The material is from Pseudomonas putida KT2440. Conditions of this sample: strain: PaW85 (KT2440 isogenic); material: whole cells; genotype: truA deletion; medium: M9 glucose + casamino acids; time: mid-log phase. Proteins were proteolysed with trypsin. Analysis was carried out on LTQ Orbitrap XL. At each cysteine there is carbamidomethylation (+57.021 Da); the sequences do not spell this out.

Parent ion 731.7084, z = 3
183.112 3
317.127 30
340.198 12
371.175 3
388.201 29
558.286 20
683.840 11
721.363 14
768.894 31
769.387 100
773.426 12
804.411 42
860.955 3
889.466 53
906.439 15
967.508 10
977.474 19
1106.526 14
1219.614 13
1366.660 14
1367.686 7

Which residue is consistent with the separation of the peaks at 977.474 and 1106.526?
Taking the difference yields 129.052, in agreement with glutamate (E), residue mass 129.043.

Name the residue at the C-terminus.
K, that is, lysine.

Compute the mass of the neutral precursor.
Applying (m/z − 1.00728) × 3 yields 2192.103 Da.

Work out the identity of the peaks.
* 317.127 = b4
* 558.286 = y5
* 683.840 = y12²⁺
* 768.894 = y14²⁺
* 769.387 = y7
* 804.411 = y15²⁺
* 860.955 = y16²⁺
* 889.466 = y17²⁺
* 906.439 = y8
* 967.508 = y19²⁺
* 977.474 = y9
* 1106.526 = y10
* 1219.614 = y11
* 1366.660 = y12

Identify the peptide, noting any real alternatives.
  AGMGVGLAGLFLEAHPNPDQAK (confidence 0.99)

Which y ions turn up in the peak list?
y5, y7, y8, y9, y10, y11, y12, y14, y15, y16, y17 and y19.

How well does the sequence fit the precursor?
From the calculated m/z, 731.7089, an error of -0.7 ppm follows.

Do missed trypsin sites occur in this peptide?
It has none.

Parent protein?
2-dehydro-3-deoxyphosphooctonate aldolase 2 (kdsA2, Q88LX0), residues 224 to 245.